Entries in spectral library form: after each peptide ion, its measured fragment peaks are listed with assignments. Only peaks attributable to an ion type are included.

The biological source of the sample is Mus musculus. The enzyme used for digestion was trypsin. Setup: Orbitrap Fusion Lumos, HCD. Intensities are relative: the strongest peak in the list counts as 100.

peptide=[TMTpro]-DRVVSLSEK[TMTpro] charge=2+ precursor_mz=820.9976
m/z: 305.215 | I: 26 whole tag
m/z: 420.241 | I: 22 b1
m/z: 451.320 | I: 35 y1
m/z: 576.341 | I: 31 b2
m/z: 611.379 | I: 53 y8++
m/z: 658.385 | I: 19 b3-NH3
m/z: 667.395 | I: 23 y3
m/z: 757.454 | I: 19 b4-NH3
m/z: 774.480 | I: 16 b4
m/z: 811.993 | I: 32 precursor-H2O++
m/z: 812.482 | I: 100 precursor-NH3++
m/z: 867.507 | I: 18 y5
m/z: 957.570 | I: 16 b6-NH3
m/z: 966.580 | I: 13 y6
m/z: 1061.621 | I: 33 b7
m/z: 1162.678 | I: 28 a8
m/z: 1190.670 | I: 55 b8
m/z: 1221.748 | I: 16 y8
Assignment confidence: 0.99

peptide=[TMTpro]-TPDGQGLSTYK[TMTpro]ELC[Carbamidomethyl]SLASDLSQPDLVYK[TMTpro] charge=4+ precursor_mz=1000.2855
m/z: 201.123 | I: 9 int(LS)
m/z: 213.087 | I: 22 int(PD)
m/z: 326.171 | I: 28 int(PDL)
m/z: 406.262 | I: 35 b1
m/z: 451.320 | I: 41 y1
m/z: 614.383 | I: 100 y2
m/z: 618.339 | I: 21 b3
m/z: 713.448 | I: 24 y3
m/z: 725.416 | I: 12 int(YK[TMTpro]E)
m/z: 803.426 | I: 13 b5
m/z: 826.541 | I: 11 y4
m/z: 860.442 | I: 14 b6
m/z: 878.993 | I: 25 b11++
m/z: 943.520 | I: 19 b12++
m/z: 1038.615 | I: 57 y6
m/z: 1080.066 | I: 12 b14++
m/z: 1115.074 | I: 10 b15-NH3++
m/z: 1123.583 | I: 13 b15++
m/z: 1215.644 | I: 11 b17++
m/z: 1316.682 | I: 15 b19++
Assignment confidence: 0.99